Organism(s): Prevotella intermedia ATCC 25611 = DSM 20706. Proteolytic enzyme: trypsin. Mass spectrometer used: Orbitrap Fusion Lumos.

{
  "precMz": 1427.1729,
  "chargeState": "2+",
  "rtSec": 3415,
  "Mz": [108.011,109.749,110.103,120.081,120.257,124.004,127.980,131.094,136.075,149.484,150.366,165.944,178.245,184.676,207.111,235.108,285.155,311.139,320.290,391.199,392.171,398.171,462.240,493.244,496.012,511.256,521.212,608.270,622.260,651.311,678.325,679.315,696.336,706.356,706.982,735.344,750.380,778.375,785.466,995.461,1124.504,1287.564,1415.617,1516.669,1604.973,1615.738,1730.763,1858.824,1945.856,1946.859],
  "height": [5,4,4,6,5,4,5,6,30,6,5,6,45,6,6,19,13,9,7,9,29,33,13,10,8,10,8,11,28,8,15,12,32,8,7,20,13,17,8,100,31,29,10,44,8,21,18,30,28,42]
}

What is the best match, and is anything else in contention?
SFYLNAVLSGADVTQYEPYLTEGC[Carbamidomethyl]R (99%)

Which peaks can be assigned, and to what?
{"y8": 995.46, "y12": 1516.67, "y17 iso1": 1946.86, "b3": 398.17, "b6": 696.34, "y9": 1124.50, "imm Y": 136.08, "y16": 1858.82, "y10": 1287.56, "y3": 392.17, "y5": 622.26, "y17": 1945.86, "y13": 1615.74, "y6": 735.34, "b2": 235.11, "y14": 1730.76, "b7-NH3": 778.38, "b6-H2O": 678.33, "internal-NAV": 285.16, "b5-NH3": 608.27, "b4": 511.26, "y11": 1415.62, "b4-H2O": 493.24, "internal-YLN": 391.20, "internal-FY": 311.14, "y4": 521.21, "imm F": 120.08, "a2": 207.11}

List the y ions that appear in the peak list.
y3, y4, y5, y6, y8, y9, y10, y11, y12, y13, y14, y16 and y17.